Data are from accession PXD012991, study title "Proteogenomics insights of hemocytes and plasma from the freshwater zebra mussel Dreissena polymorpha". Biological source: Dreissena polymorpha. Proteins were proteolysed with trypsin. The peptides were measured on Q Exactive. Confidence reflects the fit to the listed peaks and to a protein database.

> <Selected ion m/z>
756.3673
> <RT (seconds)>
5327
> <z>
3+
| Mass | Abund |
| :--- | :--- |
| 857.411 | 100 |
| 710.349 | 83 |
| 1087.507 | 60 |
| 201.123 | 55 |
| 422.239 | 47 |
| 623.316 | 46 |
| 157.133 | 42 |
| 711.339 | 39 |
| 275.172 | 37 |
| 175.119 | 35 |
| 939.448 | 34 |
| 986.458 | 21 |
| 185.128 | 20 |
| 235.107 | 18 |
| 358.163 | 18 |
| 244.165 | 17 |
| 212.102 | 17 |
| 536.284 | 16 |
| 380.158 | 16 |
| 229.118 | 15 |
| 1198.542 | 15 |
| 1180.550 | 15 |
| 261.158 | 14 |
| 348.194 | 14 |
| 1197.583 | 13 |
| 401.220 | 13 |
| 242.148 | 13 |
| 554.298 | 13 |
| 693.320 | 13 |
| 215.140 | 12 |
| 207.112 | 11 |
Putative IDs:
1) LAYSFLEDLQTEFSSNFGAK, 0.98
PTMs: none
Molecular formula: C104H151N23O34
Calculated monoisotopic mass: 2266.0794 Da
Precursor error: +0.3 ppm
Source protein: Vesicle-trafficking protein SEC22b (DPMN_148282, A0A9D4FBK0)
Position in protein: 85-104
Organism: Dreissena polymorpha
Precursor neutral mass: 2266.080 Da
Fragment ions:
157.133 a2
185.128 b2
201.123 y2-17
207.112 int AY-28
229.118 int DL
235.107 int AY
261.158 int FL
275.172 y3
348.194 b3
358.163 int LED
422.239 y4
536.284 y5
623.316 y6
693.320 y7-17
710.349 y7
857.411 y8
939.448 b8
986.458 y9
1087.507 y10
1198.542 y11-17